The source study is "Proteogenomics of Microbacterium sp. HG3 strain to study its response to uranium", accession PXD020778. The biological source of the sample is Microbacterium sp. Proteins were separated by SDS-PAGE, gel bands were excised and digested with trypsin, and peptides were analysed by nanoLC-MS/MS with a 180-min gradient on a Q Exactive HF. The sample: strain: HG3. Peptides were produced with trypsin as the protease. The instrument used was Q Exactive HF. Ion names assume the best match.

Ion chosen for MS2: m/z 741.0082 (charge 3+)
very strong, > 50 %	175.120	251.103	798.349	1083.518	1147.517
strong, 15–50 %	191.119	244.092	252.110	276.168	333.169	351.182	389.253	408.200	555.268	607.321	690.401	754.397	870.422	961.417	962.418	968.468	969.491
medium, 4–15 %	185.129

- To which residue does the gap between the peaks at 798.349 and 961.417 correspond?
  The residue matching the gap of 163.068 is tyrosine (Y), residue mass 163.063.

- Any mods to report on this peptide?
  Yes. To report: oxidation on M15.

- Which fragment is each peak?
  b7: 798.35
y9: 1147.52
y9-CH4SO: 1083.52
y1: 175.12
b2: 252.11
b5: 555.27
b4: 408.20
b8 M+1: 962.42
b8: 961.42
y6-CH4SO: 690.40
y6: 754.40
b3: 351.18
y3: 389.25
y2: 276.17
y5: 607.32
int(QD): 244.09
b3-H2O: 333.17

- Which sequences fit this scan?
  HNVGFQDYIDYDFAM(ox)LTR - almost certain

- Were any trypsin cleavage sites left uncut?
  None present.

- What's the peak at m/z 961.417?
  The signal at m/z 961.417 corresponds to b8, namely the first 8 residues (HNVGFQDY), charge 1+.